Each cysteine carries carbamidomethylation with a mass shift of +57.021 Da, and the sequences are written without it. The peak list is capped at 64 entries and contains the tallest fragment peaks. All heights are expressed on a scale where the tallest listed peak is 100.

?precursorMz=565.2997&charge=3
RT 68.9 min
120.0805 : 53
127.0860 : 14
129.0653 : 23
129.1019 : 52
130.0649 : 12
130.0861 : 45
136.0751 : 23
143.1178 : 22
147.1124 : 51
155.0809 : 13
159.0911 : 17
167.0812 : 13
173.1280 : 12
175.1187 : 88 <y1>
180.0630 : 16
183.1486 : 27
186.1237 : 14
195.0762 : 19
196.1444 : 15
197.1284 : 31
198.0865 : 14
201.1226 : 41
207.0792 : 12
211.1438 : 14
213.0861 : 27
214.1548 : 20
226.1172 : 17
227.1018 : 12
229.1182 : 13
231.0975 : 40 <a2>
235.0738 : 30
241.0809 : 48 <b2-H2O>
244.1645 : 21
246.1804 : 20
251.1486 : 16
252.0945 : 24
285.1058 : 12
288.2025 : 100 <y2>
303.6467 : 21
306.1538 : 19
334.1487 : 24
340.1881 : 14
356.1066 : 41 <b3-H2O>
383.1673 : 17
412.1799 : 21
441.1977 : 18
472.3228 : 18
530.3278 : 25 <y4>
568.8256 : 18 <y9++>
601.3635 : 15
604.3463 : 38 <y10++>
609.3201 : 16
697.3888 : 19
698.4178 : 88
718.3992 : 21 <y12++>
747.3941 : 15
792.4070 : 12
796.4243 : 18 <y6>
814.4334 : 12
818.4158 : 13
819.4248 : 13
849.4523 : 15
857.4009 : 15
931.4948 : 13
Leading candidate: EEDLAALRHEIELR
Match confidence: 99%
Modified residues: none; Calculated mass: 1692.8795 Da; Precursor mass error: -1.3 ppm; Share of listed intensity explained: 27%; Cleavages seen: 7 of 13; Protein match: Dynamin-like GTPase OPA1, mitochondrial (OPA1, O60313); Position in protein: 353-366

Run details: The study covers Caenorhabditis elegans and Homo sapiens. The protease here was trypsin. Note that the data were acquired on Q Exactive HF with HCD fragmentation.